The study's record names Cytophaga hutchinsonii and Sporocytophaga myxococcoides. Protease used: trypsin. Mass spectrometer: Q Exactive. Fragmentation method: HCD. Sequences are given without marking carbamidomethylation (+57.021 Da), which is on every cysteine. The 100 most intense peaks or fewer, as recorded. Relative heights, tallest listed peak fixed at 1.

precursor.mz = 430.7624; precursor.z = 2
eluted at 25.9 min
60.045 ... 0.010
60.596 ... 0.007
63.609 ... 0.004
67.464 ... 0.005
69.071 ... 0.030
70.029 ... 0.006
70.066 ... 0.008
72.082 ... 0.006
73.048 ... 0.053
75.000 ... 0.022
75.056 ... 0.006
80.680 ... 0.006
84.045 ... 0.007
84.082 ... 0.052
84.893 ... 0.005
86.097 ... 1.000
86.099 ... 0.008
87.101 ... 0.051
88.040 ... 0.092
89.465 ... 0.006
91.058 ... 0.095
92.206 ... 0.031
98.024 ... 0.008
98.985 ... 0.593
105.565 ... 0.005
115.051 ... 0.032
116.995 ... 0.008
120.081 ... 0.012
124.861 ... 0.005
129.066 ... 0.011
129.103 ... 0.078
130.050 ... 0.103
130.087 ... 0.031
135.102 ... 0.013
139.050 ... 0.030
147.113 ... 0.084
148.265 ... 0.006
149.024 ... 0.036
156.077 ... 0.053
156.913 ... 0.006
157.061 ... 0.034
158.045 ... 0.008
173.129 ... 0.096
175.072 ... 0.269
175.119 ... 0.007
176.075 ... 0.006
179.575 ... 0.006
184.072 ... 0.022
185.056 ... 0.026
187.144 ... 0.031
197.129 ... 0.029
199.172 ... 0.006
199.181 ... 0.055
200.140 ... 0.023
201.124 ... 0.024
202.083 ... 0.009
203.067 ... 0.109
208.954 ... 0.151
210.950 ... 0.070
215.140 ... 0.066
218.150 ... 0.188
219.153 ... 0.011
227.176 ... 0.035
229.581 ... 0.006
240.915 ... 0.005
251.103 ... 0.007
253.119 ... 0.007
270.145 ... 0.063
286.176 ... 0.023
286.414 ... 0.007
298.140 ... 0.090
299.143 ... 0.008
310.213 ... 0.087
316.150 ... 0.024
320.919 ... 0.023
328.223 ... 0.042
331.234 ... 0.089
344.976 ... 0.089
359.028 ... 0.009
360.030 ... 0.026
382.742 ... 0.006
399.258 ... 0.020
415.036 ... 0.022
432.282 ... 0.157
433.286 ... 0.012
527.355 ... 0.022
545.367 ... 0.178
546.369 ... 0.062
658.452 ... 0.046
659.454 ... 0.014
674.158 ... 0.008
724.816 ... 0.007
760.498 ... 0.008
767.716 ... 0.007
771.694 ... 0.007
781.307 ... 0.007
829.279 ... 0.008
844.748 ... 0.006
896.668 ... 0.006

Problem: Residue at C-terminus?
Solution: Lysine, K.

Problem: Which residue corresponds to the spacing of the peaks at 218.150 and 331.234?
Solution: Difference 113.084, in line with leucine or isoleucine (L/I) (residue mass 113.084).

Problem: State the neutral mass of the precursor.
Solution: The expression (m/z − 1.00728) × 2 evaluates to 859.510 Da.

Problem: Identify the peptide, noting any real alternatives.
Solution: DSILTLAK
How sure: 0.95

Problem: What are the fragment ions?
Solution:
y1 147.11
y2 218.15
y3 331.23
y5 545.37
y6 658.45
b2 203.07
b3 316.15
y1-H2O 129.10
y1-NH3 130.09
y2-H2O 200.14
y2-NH3 201.12
y5-H2O 527.36
b2-H2O 185.06
b3-H2O 298.14
a1 88.04
a2 175.07
internal-LT-CO 187.14
internal-LT-H2O 197.13
internal-IL-CO 199.18
internal-LT 215.14
internal-IL 227.18
internal-TLA 286.18
internal-ILT-H2O 310.21
internal-ILT 328.22
internal-LTLA 399.26
immonium S 60.05
immonium K-NH3 84.08
immonium L/I 86.10
immonium L/I isotope 87.10
a2 isotope 176.08
y2 isotope 219.15
b3-H2O isotope 299.14
y5 isotope 546.37
y6 isotope 659.45

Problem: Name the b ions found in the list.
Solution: b2 and b3.

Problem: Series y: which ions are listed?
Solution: y1, y2, y3, y5 and y6.

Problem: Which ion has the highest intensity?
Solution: m/z 86.097 = immonium L/I; the immonium ion of leucine or isoleucine.

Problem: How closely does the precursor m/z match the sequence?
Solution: The expected m/z is 430.7580, making the error +10.2 ppm.